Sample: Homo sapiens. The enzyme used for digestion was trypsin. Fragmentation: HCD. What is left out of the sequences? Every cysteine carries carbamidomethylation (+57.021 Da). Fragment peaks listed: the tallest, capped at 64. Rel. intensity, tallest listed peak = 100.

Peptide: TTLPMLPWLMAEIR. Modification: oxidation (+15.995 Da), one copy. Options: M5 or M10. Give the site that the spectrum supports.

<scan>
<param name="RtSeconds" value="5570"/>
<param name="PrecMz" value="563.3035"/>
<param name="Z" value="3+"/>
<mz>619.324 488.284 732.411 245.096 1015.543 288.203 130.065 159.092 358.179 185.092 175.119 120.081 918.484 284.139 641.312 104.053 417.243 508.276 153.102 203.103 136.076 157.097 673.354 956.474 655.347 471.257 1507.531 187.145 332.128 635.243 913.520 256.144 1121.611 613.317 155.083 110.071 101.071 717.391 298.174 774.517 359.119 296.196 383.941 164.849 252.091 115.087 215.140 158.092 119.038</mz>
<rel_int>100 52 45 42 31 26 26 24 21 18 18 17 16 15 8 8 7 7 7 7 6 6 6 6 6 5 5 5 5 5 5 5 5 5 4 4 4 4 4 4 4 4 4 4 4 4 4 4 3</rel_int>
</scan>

Fits M5, not M10: y5 at 619.324, y6 at 732.411 and y8 at 1015.543. M5 is the site: TTLPM(+15.99)LPWLMAEIR.

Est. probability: 99%
Marked peaks: Imm-M 104.053 | y1-NH3 158.092 | Imm-W 159.092 | y1 175.119 | b2-H2O 185.092 | int(TL-CO) 187.145 | b2 203.103 | int(TL) 215.140 | int(PM(+15.99)) 245.096 | int(PW-CO) 256.144 | int(PW) 284.139 | y2 288.203 | b3-H2O 298.174 | int(MAE) 332.128 | int(LPM(+15.99)) 358.179 | y3 417.243 | y4-NH3 471.257 | y4 488.284 | y8^2 508.276 | y5 619.324 | int(PM(+15.99)LPW) 641.312 | b6-H2O 655.347 | b6 673.354 | y6 732.411 | y7 918.484 | b8 956.474 | y8 1015.543